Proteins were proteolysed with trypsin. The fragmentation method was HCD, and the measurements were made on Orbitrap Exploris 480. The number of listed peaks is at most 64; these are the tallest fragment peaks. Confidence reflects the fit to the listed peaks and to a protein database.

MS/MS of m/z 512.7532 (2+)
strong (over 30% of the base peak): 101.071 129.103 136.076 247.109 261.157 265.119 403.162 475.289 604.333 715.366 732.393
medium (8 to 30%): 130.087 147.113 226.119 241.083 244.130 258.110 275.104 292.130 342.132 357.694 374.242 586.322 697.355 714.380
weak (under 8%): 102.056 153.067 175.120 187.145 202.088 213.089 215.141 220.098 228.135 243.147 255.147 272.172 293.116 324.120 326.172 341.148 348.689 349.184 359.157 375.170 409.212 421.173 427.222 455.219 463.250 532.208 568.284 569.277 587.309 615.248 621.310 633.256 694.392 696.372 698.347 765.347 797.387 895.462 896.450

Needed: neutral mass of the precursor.
Result 1023.492 Da; calc: (m/z − 1.00728) × 2.

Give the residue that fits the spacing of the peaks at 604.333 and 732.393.
The residue matching the gap of 128.060 is glutamine (Q), residue mass 128.059.

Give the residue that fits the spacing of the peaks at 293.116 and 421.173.
The gap equals 128.057 and corresponds to glutamine (Q), which has a residue mass of 128.059.

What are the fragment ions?
147.113 y1; 261.157 y2; 374.242 y3; 475.289 y4; 604.333 y5; 732.393 y6; 895.462 y7; 293.116 b2; 421.173 b3; 129.103 y1-H2O; 130.087 y1-NH3; 243.147 y2-H2O; 244.130 y2-NH3; 586.322 y5-H2O; 587.309 y5-NH3; 714.380 y6-H2O; 715.366 y6-NH3; 357.694 y6-H2O²⁺; 275.104 b2-H2O; 403.162 b3-H2O; 532.208 b4-H2O; 633.256 b5-H2O; 102.056 a1; 265.119 a2; 187.145 internal TL-CO; 215.141 internal TL; 228.135 internal LN; 258.110 internal QE; 292.130 internal YQ; 341.148 internal QET-H2O; 359.157 internal QET; 101.071 immonium Q; 136.076 immonium Y

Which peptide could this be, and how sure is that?
1. EYQETLNK [0.99]

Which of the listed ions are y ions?
y1, y2, y3, y4, y5, y6 and y7.